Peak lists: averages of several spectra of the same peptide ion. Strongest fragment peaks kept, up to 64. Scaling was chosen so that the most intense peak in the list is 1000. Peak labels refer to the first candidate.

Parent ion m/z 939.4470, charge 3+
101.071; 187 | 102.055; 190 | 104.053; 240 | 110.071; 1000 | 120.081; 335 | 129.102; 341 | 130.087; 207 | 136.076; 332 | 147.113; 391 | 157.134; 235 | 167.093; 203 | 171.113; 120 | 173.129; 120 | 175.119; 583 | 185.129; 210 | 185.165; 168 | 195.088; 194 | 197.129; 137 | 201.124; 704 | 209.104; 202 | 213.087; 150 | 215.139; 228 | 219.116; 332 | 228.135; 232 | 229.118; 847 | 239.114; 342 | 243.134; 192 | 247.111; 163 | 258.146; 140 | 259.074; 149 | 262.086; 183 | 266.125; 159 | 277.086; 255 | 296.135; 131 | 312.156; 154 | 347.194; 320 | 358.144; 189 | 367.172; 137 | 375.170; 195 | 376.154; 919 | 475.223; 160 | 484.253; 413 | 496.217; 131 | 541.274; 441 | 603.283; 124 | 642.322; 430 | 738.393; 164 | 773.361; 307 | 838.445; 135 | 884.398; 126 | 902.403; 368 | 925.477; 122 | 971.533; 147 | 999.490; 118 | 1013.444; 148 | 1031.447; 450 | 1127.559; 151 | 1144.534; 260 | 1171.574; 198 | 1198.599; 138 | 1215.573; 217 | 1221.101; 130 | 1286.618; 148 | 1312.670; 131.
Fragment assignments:
147.11  y1 +K
347.19  y3 +AE
484.25  y4 +H
541.27  y5 +G
642.32  y6 +T
773.36  y7 +M
902.40  y8 +E
1031.45  y9 +E
1144.53  y10 +L
1215.57  y11 +A
1286.62  y12 +A
1171.57  y21++
1221.10  y22++ +V
229.12  b2 +VE
376.15  b3 +M[+15.9949]
475.22  b4 +V
603.28  b5 +Q
971.53  b8 +IVR
1312.67  b11 +PED
129.10  y1-H2O
130.09  y1-NH3
258.15  y2-H2O
884.40  y8-H2O
1013.44  y9-H2O
312.16  b3-CH4SO
358.14  b3-H2O
201.12  a2
157.13  internal AL-CO
167.09  internal GH-CO
185.13  internal AL
195.09  internal GH
209.10  internal HA
215.14  internal LE-CO
219.12  internal M[+15.9949]V-CO
228.14  internal VQ
243.13  internal LE
247.11  internal M[+15.9949]V
259.07  internal EM[+15.9949]-H2O
266.13  internal GHA
277.09  internal EM[+15.9949]
296.14  internal TGH
367.17  internal TGHA
375.17  internal M[+15.9949]VQ
101.07  imm Q
102.06  imm E
104.05  imm M
110.07  imm H
Sequence: VEM[+15.9949]VQIVRPEDSMAALEEMTGHAEK (confident)
Molecular formula: C117H194N32O42S3
Explained intensity: 79%
Bonds covered: 17 of 24

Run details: This one is from Escherichia coli. Fragment ions were generated by HCD.